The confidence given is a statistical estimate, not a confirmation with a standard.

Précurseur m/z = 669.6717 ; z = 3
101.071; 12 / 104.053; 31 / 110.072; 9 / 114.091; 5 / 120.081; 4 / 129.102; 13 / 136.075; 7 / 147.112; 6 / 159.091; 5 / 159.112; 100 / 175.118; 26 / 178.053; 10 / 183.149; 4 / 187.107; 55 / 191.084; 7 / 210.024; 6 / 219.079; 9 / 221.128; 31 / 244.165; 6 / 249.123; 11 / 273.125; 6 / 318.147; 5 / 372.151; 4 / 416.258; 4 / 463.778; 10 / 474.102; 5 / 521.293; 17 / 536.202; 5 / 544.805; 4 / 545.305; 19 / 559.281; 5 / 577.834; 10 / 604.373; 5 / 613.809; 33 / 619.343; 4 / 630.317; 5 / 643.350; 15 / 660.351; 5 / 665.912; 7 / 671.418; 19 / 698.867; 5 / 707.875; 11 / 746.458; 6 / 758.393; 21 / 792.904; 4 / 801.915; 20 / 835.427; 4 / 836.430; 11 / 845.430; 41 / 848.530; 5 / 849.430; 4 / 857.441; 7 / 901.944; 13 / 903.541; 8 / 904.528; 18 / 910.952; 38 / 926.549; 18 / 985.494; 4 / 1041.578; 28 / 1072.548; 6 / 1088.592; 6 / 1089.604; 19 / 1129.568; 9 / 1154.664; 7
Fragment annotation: 175.118 is y1; 604.373 is y5; 926.549 is y8; 463.778 is y8^2; 1041.578 is y9; 521.293 is y9^2; 1154.664 is y10; 577.834 is y10^2; 643.350 is y11^2; 707.875 is y12^2; 758.393 is y13^2; 801.915 is y14^2; 845.430 is y15^2; 910.952 is y16^2; 187.107 is b2; 318.147 is b3; 698.867 is y12-H2O^2; 792.904 is y14-H2O^2; 836.430 is y15-H2O^2; 901.944 is y16-H2O^2; 159.112 is a2; 191.084 is internal-MS-CO; 219.079 is internal-MS; 104.053 is Imm-M; 110.072 is Imm-H
First choice: SVMSSTEMIN[Deamidated]GHKVTTKR
Estimated confidence: 0.99
Elemental formula: C82H143N25O29S2
Calculated monoisotopic mass: 2005.9925 Da
Precursor mass error: +0.4 ppm
Source protein: DnaJ homolog subfamily B member 8 (DNAJB8, Q8NHS0)
Position in protein: 181-198
Protein's organism: Homo sapiens
Order taken from the database: S1-V2, G11-K13, V14-K17

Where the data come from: The sample was prepared from Homo sapiens. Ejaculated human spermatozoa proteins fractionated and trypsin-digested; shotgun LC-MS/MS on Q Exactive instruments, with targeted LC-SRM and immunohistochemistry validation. Conditions of this sample: material: ejaculated spermatozoa. Proteolytic enzyme: trypsin. The data were collected using HCD fragmentation.